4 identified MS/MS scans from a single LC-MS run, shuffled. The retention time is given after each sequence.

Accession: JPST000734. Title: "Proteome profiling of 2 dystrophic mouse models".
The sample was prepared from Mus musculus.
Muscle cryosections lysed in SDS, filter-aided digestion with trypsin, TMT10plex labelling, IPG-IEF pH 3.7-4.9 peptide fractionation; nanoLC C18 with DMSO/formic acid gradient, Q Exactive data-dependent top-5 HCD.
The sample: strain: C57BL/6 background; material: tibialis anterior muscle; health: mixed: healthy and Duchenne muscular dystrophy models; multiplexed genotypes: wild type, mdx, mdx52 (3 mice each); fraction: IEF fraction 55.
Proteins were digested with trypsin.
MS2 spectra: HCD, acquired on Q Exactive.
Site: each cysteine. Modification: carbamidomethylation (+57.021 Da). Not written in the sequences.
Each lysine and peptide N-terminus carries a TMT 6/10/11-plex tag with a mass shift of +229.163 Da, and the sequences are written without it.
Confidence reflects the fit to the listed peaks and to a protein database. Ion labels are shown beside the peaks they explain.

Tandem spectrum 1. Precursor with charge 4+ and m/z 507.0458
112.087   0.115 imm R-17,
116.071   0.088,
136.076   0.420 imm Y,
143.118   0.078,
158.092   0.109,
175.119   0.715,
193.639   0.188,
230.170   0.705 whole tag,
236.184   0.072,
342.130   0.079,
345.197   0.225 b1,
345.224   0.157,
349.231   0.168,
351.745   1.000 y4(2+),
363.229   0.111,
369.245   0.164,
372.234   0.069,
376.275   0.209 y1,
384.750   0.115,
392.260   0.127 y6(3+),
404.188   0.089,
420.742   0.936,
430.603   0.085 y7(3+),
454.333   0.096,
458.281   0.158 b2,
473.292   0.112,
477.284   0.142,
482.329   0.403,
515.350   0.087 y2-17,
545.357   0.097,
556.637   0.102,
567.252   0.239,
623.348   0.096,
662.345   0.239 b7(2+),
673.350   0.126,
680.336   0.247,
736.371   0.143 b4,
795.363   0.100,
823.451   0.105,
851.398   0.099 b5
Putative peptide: DLYDDKDGLRK - 99%
Another precursor seems to contribute: RLPEDLYNDR, 3+, precursor 507.27. Ions: y1 175.119, y3 404.188, y4 567.252, y5 680.336, y6 795.363
RT (min): 33.4

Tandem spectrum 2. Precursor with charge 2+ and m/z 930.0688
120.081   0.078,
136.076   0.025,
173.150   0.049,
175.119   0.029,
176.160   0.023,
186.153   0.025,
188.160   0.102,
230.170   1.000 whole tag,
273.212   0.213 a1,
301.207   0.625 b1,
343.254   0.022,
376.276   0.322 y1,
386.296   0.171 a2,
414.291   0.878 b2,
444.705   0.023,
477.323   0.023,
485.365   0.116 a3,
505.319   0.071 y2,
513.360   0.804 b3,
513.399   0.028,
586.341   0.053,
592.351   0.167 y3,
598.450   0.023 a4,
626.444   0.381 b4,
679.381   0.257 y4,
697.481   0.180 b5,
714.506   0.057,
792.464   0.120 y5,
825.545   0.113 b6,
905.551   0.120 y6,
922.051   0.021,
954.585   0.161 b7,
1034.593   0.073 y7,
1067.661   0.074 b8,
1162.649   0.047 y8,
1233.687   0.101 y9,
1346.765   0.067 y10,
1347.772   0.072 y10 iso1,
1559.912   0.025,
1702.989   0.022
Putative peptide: ALVIAQELLSSEK - 99%
RT (min): 58.8

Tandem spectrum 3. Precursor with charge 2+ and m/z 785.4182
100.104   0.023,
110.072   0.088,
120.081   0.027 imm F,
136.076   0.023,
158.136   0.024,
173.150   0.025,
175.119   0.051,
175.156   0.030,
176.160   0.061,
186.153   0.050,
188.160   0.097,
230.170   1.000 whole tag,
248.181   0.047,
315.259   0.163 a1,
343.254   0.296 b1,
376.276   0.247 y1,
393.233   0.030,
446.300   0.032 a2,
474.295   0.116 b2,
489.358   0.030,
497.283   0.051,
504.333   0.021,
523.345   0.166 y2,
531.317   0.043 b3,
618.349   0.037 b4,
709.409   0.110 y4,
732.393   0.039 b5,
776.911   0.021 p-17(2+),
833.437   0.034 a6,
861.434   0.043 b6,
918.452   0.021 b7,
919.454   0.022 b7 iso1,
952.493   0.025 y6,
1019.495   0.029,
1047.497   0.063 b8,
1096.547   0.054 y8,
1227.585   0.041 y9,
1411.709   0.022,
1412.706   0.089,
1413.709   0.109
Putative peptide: LMGSNEGEFK - 99%
RT (min): 41.4

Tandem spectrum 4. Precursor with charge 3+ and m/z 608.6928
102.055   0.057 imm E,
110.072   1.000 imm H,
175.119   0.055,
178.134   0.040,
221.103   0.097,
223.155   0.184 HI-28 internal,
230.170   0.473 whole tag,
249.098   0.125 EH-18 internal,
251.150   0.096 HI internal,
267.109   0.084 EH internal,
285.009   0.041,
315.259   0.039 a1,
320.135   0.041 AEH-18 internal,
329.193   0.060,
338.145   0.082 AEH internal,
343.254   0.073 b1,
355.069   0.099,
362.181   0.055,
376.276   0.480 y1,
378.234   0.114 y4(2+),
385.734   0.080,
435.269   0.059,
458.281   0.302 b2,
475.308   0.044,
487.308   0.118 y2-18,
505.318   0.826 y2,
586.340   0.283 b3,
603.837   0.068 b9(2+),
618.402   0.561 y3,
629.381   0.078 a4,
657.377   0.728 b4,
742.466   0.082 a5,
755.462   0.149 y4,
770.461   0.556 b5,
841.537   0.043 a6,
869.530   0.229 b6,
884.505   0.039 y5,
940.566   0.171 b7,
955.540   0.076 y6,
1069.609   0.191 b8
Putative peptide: LDQALVAEHIEK - 99%
RT (min): 44.6